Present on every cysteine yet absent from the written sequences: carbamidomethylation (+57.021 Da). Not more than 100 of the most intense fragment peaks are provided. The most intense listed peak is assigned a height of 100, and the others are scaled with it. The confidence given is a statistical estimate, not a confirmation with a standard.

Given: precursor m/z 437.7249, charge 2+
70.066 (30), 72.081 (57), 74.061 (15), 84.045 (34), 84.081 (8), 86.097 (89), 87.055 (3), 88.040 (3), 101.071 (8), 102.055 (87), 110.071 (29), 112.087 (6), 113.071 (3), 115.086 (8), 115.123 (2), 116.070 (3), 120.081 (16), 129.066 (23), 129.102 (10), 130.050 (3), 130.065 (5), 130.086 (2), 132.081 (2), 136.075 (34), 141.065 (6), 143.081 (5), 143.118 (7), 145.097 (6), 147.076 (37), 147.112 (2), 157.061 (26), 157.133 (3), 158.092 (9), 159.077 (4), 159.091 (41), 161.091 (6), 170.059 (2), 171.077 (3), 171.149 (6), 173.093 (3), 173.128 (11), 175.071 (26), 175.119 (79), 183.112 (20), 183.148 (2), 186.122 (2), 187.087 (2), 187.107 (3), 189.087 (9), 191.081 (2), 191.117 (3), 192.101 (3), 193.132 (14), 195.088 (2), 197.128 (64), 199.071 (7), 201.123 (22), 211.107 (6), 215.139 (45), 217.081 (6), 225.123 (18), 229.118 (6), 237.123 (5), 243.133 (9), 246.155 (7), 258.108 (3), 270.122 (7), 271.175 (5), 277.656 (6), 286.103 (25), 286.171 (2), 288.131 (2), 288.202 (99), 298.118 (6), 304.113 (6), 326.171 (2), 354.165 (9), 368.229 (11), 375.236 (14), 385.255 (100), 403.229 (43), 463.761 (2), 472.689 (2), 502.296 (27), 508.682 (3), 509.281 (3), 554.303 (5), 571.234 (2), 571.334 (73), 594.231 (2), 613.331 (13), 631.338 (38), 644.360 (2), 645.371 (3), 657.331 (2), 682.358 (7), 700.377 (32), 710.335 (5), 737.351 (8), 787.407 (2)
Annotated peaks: y1 +R 175.119 | y2 +L 288.202 | y3 +P 385.255 | y4 +W 571.334 | y4++ 286.171 | y5 +E 700.377 | y6 +S 787.407 | b2 +SS 175.071 | b3 +E 304.113 | y1-NH3 158.092 | y2-NH3 271.175 | y3-NH3 368.229 | y4-NH3 554.303 | y4-NH3++ 277.656 | b2-H2O 157.061 | b3-H2O 286.103 | a2 147.076 | int. SE-CO 189.087 | int. SE-H2O 199.071 | int. SE 217.081 | imm(P) 70.066 | imm(E-H2O) 84.045 | imm(L/I) 86.097 | imm(E) 102.055 | imm(R-NH3) 112.087 | imm(W) 159.091
Interpretation: SSEWPLR (0.99)
Formula: C39H59N11O12
Calculated monoisotopic mass: 873.4345 Da
Mass error: +0.9 ppm
Share of listed intensity explained: 54%
Cleavages seen: 6 of 6
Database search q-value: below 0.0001
Species: Amycolatopsis mediterranei
Order taken from the database: none

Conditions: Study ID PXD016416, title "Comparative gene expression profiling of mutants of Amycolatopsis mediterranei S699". The sample derives from Amycolatopsis mediterranei S699. Recorded for this sample: material: cells. Enzyme: trypsin. Recorded on Q Exactive.